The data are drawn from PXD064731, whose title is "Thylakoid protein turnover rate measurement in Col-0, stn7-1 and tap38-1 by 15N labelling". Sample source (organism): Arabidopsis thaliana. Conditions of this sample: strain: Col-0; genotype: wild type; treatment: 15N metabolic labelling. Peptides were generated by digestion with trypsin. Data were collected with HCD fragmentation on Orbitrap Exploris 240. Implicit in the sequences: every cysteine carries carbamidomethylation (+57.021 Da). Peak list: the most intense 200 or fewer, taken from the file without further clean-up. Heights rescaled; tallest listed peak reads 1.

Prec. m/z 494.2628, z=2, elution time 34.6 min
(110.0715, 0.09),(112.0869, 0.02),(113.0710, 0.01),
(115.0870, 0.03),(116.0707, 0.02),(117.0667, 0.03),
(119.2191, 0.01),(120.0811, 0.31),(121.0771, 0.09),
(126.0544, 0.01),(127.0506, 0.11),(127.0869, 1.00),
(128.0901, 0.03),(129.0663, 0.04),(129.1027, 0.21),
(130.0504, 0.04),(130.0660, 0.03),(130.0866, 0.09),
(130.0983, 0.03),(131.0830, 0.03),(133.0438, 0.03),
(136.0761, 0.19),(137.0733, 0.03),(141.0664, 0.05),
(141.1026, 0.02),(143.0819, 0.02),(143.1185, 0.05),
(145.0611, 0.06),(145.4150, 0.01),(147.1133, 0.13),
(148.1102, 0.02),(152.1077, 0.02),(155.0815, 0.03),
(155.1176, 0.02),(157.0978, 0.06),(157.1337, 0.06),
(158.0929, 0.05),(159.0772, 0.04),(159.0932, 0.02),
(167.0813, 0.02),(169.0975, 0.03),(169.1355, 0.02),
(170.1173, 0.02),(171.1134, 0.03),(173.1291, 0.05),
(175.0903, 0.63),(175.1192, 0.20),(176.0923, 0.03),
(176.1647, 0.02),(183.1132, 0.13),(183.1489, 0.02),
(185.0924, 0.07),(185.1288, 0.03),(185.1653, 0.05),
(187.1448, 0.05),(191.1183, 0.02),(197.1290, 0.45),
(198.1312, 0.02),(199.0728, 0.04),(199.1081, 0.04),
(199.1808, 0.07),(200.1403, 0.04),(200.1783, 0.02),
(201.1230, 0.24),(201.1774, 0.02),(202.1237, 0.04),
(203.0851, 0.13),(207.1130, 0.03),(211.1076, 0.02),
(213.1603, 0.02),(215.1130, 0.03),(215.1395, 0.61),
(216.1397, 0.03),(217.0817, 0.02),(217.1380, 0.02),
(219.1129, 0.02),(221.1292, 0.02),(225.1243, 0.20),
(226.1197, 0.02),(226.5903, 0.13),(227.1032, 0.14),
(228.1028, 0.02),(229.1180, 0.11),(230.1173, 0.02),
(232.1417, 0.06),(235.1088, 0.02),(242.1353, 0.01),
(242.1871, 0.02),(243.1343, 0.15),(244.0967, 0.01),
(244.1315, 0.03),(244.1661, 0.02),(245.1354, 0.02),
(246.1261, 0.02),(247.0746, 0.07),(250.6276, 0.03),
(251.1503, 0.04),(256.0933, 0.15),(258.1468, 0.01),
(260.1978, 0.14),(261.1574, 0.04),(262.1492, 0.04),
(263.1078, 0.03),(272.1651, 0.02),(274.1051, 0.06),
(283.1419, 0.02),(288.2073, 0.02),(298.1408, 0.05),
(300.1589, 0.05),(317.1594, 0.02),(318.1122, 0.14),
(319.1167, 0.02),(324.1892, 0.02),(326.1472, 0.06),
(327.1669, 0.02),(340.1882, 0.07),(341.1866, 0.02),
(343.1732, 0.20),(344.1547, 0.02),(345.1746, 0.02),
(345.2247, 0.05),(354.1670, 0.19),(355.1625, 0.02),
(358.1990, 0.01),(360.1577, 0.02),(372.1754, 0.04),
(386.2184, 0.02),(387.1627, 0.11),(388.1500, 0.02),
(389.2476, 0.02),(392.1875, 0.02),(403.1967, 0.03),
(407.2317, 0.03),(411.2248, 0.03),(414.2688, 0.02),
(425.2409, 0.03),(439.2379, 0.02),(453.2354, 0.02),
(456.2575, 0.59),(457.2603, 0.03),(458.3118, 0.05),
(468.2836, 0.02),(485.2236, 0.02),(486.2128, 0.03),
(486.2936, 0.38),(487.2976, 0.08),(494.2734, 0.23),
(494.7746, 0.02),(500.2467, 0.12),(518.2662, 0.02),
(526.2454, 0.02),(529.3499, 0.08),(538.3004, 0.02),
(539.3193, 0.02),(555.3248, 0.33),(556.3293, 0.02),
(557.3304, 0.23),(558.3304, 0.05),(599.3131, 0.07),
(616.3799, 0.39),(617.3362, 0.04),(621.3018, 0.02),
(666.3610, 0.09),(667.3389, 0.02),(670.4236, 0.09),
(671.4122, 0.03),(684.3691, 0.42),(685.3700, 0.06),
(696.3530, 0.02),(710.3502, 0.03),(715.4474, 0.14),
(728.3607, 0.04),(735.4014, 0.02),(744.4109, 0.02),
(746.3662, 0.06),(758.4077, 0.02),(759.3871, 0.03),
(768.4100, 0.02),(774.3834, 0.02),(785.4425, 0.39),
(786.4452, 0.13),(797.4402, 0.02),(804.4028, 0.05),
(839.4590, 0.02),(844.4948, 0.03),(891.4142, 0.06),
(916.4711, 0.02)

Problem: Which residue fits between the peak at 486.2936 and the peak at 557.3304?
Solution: A difference of 71.0368 is observed; it matches alanine (A), residue mass 71.0371.

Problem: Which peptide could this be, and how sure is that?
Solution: AMDIAPELK, probability 0.99

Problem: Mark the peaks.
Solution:
| m/z | ion |
|---|---|
| 147.1133 | y1 |
| 260.1978 | y2 |
| 486.2936 | y4 |
| 557.3304 | y5 |
| 785.4425 | y7 |
| 203.0851 | b2 |
| 318.1122 | b3 |
| 129.1027 | y1-H2O |
| 130.0866 | y1-NH3 |
| 242.1871 | y2-H2O |
| 468.2836 | y4-H2O |
| 539.3193 | y5-H2O |
| 768.4100 | y7-NH3 |
| 175.0903 | a2 |
| 176.0923 | a2 13C |
| 319.1167 | b3 13C |
| 487.2976 | y4 13C |
| 558.3304 | y5 13C |
| 786.4452 | y7 13C |

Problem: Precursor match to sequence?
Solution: The m/z should be 494.2626 in theory, so the error is +0.4 ppm.

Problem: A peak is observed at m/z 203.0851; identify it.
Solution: m/z 203.0851 = b2; the first 2 residues (AM), charge 1+.

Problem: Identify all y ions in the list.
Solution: y1, y2, y4, y5 and y7.